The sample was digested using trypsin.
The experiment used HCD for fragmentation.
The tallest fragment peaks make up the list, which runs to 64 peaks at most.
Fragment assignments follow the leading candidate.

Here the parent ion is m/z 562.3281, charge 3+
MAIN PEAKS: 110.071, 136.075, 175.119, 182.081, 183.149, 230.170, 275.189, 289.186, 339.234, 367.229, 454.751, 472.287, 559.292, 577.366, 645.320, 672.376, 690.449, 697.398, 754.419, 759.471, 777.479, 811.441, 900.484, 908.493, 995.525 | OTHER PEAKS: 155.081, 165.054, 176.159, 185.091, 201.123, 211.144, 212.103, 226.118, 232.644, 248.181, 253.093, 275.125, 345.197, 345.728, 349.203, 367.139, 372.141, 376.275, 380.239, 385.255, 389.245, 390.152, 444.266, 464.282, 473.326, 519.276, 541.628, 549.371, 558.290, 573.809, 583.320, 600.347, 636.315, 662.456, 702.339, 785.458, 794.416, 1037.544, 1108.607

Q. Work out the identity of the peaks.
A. y1 +R at 175.119, y3 +PL at 385.255, y4 +S at 472.287, y5 +Q at 600.347, y6 +P at 697.398, y6^2+ at 349.203, y7 +G at 754.419, y8 +G at 811.441, y9 +P at 908.493, y9^2+ at 454.751, y10 +S at 995.525, y11 +L at 1108.607, b1 +(tmt)-H at 367.229, b2 +P at 464.282, b2^2+ at 232.644, b3 +L at 577.366, b3^2+ at 289.186, b4 +L at 690.449, b4^2+ at 345.728, b5 +S at 777.479, b5^2+ at 389.245, y5-NH3 at 583.320, y8-NH3 at 794.416, b5-H2O at 759.471, b5-H2O^2+ at 380.239, a1 at 339.234, a3 at 549.371, a4 at 662.456, internal PG at 155.081, internal PL-CO at 183.149, internal SP at 185.091, internal LS at 201.123, internal PL at 211.144, internal PGG at 212.103, internal PQ at 226.118, imm(H) at 110.071, cleaved tag at 230.170

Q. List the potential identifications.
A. {"(tmt)-HPLLSPGGPQSPLR": 0.99}

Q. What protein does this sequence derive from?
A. Calmodulin-regulated spectrin-associated protein 3 (Camsap3, Q80VC9, Mus musculus), residues 358 to 371.

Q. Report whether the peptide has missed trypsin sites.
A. None.